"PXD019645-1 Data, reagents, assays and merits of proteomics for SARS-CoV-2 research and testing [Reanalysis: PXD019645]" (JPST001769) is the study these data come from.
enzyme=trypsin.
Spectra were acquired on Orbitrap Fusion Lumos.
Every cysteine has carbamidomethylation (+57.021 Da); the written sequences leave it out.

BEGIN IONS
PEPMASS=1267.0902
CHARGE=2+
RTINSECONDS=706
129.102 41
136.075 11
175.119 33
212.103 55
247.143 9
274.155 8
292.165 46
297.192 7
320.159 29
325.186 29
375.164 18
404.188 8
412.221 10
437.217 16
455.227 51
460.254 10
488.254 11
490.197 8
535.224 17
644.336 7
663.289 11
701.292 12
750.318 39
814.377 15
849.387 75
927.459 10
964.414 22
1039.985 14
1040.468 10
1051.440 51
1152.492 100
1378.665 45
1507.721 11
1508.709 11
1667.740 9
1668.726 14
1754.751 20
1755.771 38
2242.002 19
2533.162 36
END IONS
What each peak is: 175.119 [y1]; 404.188 [y3]; 535.224 [y4]; 663.289 [y5]; 750.318 [y6]; 849.387 [y7]; 964.414 [y8]; 1051.440 [y9]; 1152.492 [y10]; 1378.665 [y12]; 1507.721 [y13]; 1667.740 [y14]; 1754.751 [y15]; 1039.985 [y18^2]; 2242.002 [y19]; 292.165 [b2]; 455.227 [b3]; 274.155 [b2-H2O]; 437.217 [b3-H2O]; 2533.162 [parent]; 212.103 [internal PN]; 325.186 [internal PNI]; 375.164 [internal YPN]; 412.221 [internal PNIS]; 490.197 [internal ISCE]; 701.292 [internal PNISCE]; 136.075 [immonium Y]
Peptide call: YKYPNISCELLTSDVSQMNDR (99%)
PTMs: only the fixed ones
Elemental formula: C107H169N29O38S2
Precursor mass error: +1.3 ppm
Backbone bonds with an ion: 15 of 20
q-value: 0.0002